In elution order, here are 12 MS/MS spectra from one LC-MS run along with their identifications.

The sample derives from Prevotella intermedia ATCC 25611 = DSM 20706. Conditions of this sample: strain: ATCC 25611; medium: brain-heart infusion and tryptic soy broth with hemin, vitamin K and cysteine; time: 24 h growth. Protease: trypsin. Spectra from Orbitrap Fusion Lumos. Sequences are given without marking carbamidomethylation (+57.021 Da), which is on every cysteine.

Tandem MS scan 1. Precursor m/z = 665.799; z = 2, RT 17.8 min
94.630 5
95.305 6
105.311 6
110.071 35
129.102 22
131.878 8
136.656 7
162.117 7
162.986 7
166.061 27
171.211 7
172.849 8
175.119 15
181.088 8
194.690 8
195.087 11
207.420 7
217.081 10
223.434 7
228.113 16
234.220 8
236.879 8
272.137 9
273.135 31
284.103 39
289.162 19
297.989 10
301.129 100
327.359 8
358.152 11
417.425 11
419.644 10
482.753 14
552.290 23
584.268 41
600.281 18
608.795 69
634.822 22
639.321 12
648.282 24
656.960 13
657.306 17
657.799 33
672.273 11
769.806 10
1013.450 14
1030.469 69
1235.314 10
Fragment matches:
ion	m/z
y5	552.290
y6 +S	639.321
y10	1030.469
y11^2+ +H	584.268
b2 +YH	301.129
b3 +G	358.152
y1-H2O	129.102
y10-NH3	1013.450
a2	273.135
H immonium	110.071
Proposed peptide: YHGGNYSPNGHK
Probability correct: 90%
Close rivals: none in contention

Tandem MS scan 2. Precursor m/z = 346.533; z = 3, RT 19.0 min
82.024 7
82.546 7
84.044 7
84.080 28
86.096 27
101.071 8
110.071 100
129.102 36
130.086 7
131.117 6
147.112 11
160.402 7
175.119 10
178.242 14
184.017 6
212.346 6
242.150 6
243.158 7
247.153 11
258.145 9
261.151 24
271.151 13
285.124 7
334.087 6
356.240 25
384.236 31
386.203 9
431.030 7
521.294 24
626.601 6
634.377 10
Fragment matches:
ion	m/z
y1 +K	147.112
b2 +RN	271.151
b3 +L	384.236
b4 +H	521.294
b4^2+	261.151
b5 +L	634.377
y1-H2O	129.102
y1-NH3	130.086
y2-H2O	258.145
y3-H2O	386.203
a2	243.158
a3	356.240
internal LQ	242.150
E-H2O immonium	84.044
K-NH3 immonium	84.080
L/I immonium	86.096
Q immonium	101.071
H immonium	110.071
Proposed peptide: RNLHLQEK
Probability correct: 98%
Close rivals: none in contention

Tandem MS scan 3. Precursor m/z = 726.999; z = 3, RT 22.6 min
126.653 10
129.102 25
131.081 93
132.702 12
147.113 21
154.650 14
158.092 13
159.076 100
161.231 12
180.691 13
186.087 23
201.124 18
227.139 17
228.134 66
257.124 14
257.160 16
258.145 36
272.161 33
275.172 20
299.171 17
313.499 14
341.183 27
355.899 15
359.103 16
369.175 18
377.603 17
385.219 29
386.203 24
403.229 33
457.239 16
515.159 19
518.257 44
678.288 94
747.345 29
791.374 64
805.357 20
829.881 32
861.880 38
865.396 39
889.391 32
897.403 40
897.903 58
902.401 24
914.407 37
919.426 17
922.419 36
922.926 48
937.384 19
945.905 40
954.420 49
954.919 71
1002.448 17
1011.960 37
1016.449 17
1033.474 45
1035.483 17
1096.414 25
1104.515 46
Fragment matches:
ion	m/z
y1 +K	147.113
y2 +Q	275.172
y3 +Q	403.229
y4 +D	518.257
y5 +C	678.288
y6 +L	791.374
y7 +Q	919.426
y8 +N	1033.474
y9 +A	1104.515
y12^2+ +M[+15.9949]NK	747.345
y14^2+ +ND	861.880
y15^2+ +A	897.403
y16^2+ +N	954.420
b2 +SA	159.076
b3 +L	272.161
b4 +N	386.203
b5 +A	457.239
y1-H2O	129.102
y2-H2O	257.160
y2-NH3	258.145
y3-H2O	385.219
y7-NH3	902.401
y8-NH3	1016.449
y14-CH4SO^2+	829.881
y15-CH4SO^2+	865.396
y16-CH4SO^2+	922.419
y16-NH3^2+	945.905
y17-NH3^2+	1002.448
b4-NH3	369.175
a2	131.081
internal NA-CO	158.092
internal NA	186.087
internal LN	228.134
internal QQ	257.124
internal ALN	299.171
y15^2+ iso1	897.903
y16-CH4SO^2+ iso1	922.926
y16^2+ iso1	954.919
Proposed peptide: SALNANDM[+15.9949]NKANQLCDQQK
Probability correct: 99%
Close rivals: none in contention

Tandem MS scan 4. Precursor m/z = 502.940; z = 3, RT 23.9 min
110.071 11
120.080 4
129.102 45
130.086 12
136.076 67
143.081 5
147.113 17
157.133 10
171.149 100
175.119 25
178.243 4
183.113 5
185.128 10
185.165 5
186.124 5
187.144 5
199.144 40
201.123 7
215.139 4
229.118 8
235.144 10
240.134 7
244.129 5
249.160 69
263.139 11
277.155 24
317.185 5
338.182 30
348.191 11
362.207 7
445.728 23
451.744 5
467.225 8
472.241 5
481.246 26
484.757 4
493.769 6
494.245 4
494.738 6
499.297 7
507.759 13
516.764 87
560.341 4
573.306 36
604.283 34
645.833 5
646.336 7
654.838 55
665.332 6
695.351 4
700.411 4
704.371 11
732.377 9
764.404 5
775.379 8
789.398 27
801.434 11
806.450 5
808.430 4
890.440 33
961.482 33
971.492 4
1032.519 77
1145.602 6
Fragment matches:
ion	m/z
y1 +R	175.119
y2 +Y	338.182
y3 +E	467.225
y4 +H	604.283
y5 +K	732.377
y6 +G	789.398
y7 +T	890.440
y7^2+	445.728
y8 +A	961.482
y8^2+	481.246
y9 +A	1032.519
y9^2+	516.764
y10 +I	1145.602
y10^2+	573.306
y11^2+ +Y	654.838
y12^2+ +V	704.371
b2 +VV	199.144
b3 +Y	362.207
y8-H2O^2+	472.241
y9-H2O^2+	507.759
y11-H2O^2+	645.833
a2	171.149
internal AA	143.081
internal IA-CO	157.133
internal IA	185.128
internal GK	186.124
internal VY-CO	235.144
internal AAT	244.129
internal YI-CO	249.160
internal VY	263.139
internal YI	277.155
internal YIA	348.191
H immonium	110.071
Y immonium	136.076
y11-H2O^2+ iso1	646.336
Proposed peptide: VVYIAATGKHEYR
Probability correct: 99%
Close rivals: none in contention

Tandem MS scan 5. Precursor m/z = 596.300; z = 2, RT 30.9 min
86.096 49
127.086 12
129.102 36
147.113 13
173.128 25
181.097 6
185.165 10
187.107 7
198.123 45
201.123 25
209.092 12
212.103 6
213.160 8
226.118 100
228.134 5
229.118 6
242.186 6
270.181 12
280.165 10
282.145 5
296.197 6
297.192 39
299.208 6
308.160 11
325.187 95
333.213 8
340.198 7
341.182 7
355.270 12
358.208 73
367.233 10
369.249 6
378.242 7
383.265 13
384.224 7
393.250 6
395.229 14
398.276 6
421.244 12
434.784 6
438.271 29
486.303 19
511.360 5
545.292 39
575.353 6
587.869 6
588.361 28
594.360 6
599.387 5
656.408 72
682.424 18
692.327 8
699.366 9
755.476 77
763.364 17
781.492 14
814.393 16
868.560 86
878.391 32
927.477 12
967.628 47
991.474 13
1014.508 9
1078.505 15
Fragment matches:
ion	m/z
y1 +K	147.113
y3 +SV	333.213
y5 +PD	545.292
y6 +M[+15.9949]	692.327
y7 +A	763.364
y8 +D	878.391
y9 +L	991.474
y10 +S	1078.505
b2 +LS	201.123
y1-H2O	129.102
y7-CH4SO	699.366
y8-CH4SO	814.393
y9-CH4SO	927.477
y10-CH4SO	1014.508
b3-H2O	296.197
a2	173.128
L/I immonium	86.096
Proposed peptide: LSLDAM[+15.9949]PDSVK
Probability correct: 99%
Close rivals: none in contention
Protein match: ATP-dependent zinc metalloprotease FtsH (ftsH, A0A2G9IGA4)

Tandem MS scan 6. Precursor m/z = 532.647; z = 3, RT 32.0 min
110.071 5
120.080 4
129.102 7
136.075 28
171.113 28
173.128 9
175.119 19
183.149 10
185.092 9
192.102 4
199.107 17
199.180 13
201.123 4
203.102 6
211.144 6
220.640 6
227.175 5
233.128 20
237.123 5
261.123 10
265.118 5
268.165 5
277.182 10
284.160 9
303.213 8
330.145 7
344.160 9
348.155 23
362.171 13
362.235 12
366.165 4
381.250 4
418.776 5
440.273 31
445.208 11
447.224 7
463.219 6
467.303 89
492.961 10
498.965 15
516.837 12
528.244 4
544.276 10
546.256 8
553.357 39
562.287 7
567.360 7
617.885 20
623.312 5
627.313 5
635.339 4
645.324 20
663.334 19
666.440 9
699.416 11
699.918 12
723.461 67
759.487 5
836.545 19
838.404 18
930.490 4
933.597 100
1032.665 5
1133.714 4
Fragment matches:
ion	m/z
y1 +R	175.119
y2 +K	303.213
y3 +H	440.273
y3^2+	220.640
y4 +I	553.357
y4^2+	277.182
y5 +I	666.440
y6 +G	723.461
y6^2+	362.235
y7 +L	836.545
y7^2+	418.776
y8 +P	933.597
y8^2+	467.303
y9 +V	1032.665
y9^2+	516.837
y10 +T	1133.714
y10^2+	567.360
y11^2+ +T	617.885
y12^2+ +Y	699.416
y13^3+ +P	498.965
b2 +TP	199.107
b3 +Y	362.171
b4 +T	463.219
b6 +TV	663.334
b9 +PLG	930.490
b3-H2O	344.160
b4-H2O	445.208
b5-H2O	546.256
b6-H2O	645.324
a2	171.113
a6	635.339
internal TV-CO	173.128
internal PL-CO	183.149
internal TT-H2O	185.092
internal II-CO	199.180
internal TV	201.123
internal TT	203.102
internal PL	211.144
internal II	227.175
internal PY-CO	233.128
internal YT-CO	237.123
internal PY	261.123
internal YT	265.118
internal PLG	268.165
internal YTT-H2O	348.155
internal YTT	366.165
internal PLGI	381.250
internal PYTTV	562.287
H immonium	110.071
Y immonium	136.075
y12^2+ iso1	699.918
Proposed peptide: TPYTTVPLGIIHKR
Probability correct: 99%
Close rivals: none in contention

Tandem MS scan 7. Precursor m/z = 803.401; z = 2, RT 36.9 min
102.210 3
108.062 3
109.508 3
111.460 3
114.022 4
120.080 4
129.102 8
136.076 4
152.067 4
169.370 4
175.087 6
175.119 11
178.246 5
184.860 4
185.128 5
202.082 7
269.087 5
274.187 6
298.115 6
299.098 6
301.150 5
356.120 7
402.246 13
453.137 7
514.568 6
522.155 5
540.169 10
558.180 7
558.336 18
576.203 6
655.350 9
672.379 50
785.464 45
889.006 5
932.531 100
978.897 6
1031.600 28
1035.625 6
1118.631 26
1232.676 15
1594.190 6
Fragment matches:
ion	m/z
y1 +R	175.119
y2 +V	274.187
y3 +Q	402.246
y5 +GV	558.336
y6 +N	672.379
y7 +I	785.464
y8 +F	932.531
y9 +V	1031.600
y10 +S	1118.631
y11 +N	1232.676
y6-NH3	655.350
b4-H2O	269.087
b5-H2O	356.120
b7-NH3	558.180
a3	202.082
internal NSV	301.150
F immonium	120.080
Proposed peptide: GDGGSNSVFINGVQVR
Probability correct: 99%
Close rivals: none in contention
Protein match: GLPGLI family protein (CTI18_11985, A0A2G8I7Y4)

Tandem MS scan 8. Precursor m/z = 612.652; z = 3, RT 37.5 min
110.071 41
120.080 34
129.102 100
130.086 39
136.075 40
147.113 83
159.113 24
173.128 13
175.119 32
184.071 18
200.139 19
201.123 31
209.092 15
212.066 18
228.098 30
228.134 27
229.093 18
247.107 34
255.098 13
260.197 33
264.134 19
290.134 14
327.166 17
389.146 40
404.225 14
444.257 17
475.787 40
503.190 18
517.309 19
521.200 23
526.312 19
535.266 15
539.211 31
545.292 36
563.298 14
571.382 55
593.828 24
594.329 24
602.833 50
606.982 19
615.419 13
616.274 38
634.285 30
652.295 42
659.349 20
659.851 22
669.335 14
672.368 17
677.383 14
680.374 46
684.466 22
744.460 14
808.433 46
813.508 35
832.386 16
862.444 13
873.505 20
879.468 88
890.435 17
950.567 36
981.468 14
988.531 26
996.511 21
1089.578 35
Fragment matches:
ion	m/z
y1 +K	147.113
y3^2+ +AV	159.113
y6 +VKA	615.419
y7 +E	744.460
y8 +E	873.505
y9 +D	988.531
y10 +T	1089.578
y10^2+	545.292
y12^2+ +DI	659.349
b5	634.285
y1-H2O	129.102
y1-NH3	130.086
b3-NH3	389.146
b5-H2O	616.274
a2	264.134
Y immonium	136.075
y12^2+ iso1	659.851
Proposed peptide: QYNLDITDEEVKAAVK
Probability correct: 99%
Close rivals: none in contention

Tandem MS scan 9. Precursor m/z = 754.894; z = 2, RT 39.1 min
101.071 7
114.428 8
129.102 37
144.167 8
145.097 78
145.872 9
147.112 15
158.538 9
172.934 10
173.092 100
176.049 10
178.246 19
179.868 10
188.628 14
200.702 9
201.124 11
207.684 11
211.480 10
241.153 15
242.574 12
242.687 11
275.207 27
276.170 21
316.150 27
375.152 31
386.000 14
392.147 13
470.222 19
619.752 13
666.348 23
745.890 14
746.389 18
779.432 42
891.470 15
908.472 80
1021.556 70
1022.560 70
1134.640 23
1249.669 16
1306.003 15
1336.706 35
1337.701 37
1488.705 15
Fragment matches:
ion	m/z
y1 +K	147.112
y2 +K	275.207
y5 +DEF	666.348
y6 +L	779.432
y7 +E	908.472
y8 +L	1021.556
y9 +L	1134.640
y10 +D	1249.669
y11 +S	1336.706
b2 +TA	173.092
b4 +SD	375.152
y1-H2O	129.102
b5-H2O	470.222
a2	145.097
precursor-H2O^2+	745.890
precursor-NH3^2+	746.389
internal FK	276.170
internal SDL	316.150
internal DEF	392.147
y8 iso1	1022.560
y11 iso1	1337.701
Proposed peptide: TASDLLELDEFKK
Probability correct: 99%
Close rivals: none in contention

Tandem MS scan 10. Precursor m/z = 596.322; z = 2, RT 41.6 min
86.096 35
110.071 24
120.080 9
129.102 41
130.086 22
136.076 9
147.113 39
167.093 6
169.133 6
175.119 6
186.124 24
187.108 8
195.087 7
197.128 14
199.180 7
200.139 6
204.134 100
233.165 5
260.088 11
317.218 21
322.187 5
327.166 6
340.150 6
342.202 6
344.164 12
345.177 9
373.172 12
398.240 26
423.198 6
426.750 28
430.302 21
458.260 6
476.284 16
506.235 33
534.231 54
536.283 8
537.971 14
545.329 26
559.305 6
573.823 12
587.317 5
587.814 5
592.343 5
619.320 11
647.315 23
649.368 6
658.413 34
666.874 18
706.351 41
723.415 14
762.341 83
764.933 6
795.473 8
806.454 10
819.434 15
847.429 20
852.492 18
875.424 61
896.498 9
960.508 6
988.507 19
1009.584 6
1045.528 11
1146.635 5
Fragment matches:
ion	m/z
y1 +K	147.113
y2 +G	204.134
y3 +L	317.218
y4 +L	430.302
y5 +D	545.329
y6 +I	658.413
y7 +H	795.473
y7^2+	398.240
y8 +G	852.492
y8^2+	426.750
y9^2+ +V	476.284
b3 +[-17.0265]-QEV	340.150
b5 +GH	534.231
b6 +I	647.315
b7 +D	762.341
b8 +L	875.424
b9 +L	988.507
b10 +G	1045.528
y1-H2O	129.102
y1-NH3	130.086
y2-H2O	186.124
y2-NH3	187.108
a5	506.235
a6	619.320
a8	847.429
a9	960.508
precursor-H2O^2+	587.317
precursor-NH3^2+	587.814
internal GH-CO	167.093
internal GH	195.087
internal IDL	342.202
internal EVGH	423.198
L/I immonium	86.096
H immonium	110.071
Proposed peptide: [-17.0265]-QEVGHIDLLGK
Probability correct: 99%
Close rivals: none in contention

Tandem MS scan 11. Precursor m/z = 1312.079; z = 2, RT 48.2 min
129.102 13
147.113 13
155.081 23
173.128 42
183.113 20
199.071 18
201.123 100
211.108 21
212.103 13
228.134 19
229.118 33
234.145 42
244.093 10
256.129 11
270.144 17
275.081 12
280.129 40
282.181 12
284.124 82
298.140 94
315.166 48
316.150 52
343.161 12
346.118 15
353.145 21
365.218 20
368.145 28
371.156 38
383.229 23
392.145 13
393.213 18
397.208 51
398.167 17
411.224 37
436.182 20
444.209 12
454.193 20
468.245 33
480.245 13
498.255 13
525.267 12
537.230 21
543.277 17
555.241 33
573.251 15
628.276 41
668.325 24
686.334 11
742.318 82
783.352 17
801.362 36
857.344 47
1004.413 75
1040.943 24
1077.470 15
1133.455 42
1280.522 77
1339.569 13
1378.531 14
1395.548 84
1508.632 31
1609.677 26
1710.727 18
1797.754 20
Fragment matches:
ion	m/z
y1 +K	147.113
y2 +S	234.145
y3 +Y	397.208
y4 +A	468.245
y5 +C	628.276
y6 +N	742.318
y7 +D	857.344
y8 +F	1004.413
y9 +E	1133.455
y10 +F	1280.522
y11 +D	1395.548
y12 +I	1508.632
y13 +T	1609.677
y14 +T	1710.727
y15 +S	1797.754
y18^2+ +PGE	1040.943
b2 +EV	229.118
b3 +S	316.150
b5 +LN	543.277
y1-H2O	129.102
y11-NH3	1378.531
b2-H2O	211.108
b3-H2O	298.140
b4-H2O	411.224
b5-H2O	525.267
a2	201.123
internal PG	155.081
internal NP	212.103
internal LN	228.134
internal NC	275.081
internal PGE	284.124
internal SLN	315.166
internal NCA	346.118
internal PGES	371.156
internal DFE	392.145
internal NPGE	398.167
internal PGESTT	573.251
Proposed peptide: EVSLNPGESTTIDFEFDNCAYSK
Probability correct: 99%
Close rivals: none in contention

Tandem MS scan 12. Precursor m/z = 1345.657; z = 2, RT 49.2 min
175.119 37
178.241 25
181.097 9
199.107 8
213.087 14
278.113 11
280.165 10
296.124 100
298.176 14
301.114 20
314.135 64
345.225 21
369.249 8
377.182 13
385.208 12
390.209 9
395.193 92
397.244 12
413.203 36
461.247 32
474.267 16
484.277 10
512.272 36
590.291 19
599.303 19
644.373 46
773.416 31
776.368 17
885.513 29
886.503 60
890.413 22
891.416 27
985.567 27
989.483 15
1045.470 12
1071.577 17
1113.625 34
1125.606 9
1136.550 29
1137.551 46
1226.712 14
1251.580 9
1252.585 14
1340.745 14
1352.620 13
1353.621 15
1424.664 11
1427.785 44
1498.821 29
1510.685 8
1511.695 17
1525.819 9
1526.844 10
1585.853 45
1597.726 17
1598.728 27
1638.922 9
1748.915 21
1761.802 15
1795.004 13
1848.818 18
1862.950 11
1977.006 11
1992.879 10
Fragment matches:
ion	m/z
y1 +R	175.119
y3 +AV	345.225
y4 +E	474.267
y6 +GL	644.373
y7 +E	773.416
y8 +L	886.503
y9 +V	985.567
y10 +Q	1113.625
y11 +I	1226.712
y12 +N	1340.745
y13 +S	1427.785
y14 +A	1498.821
y15 +S	1585.853
y16 +Y	1748.915
y17 +N	1862.950
y18 +N	1977.006
b3 +ADN	301.114
Proposed peptide: ADNLGNENNYSASNIQVLEGLEAVR
Probability correct: 99%
Close rivals: none in contention
Protein match: DNA gyrase subunit B (gyrB, A0A1P8JI35)
Probable co-eluting peptide: DPTVVSPGSSYSSATDFVNWEATNR, charge 2, m/z 1344.11; its peaks: b2 213.087, b3 314.135, y3 390.209, b4 413.203, y4 461.247, b5 512.272, y5 590.291, b6 599.303, y6 776.368, y7 890.413, y8 989.483, y9 1136.550, y10 1251.580, y11 1352.620, y13 1510.685, y14 1597.726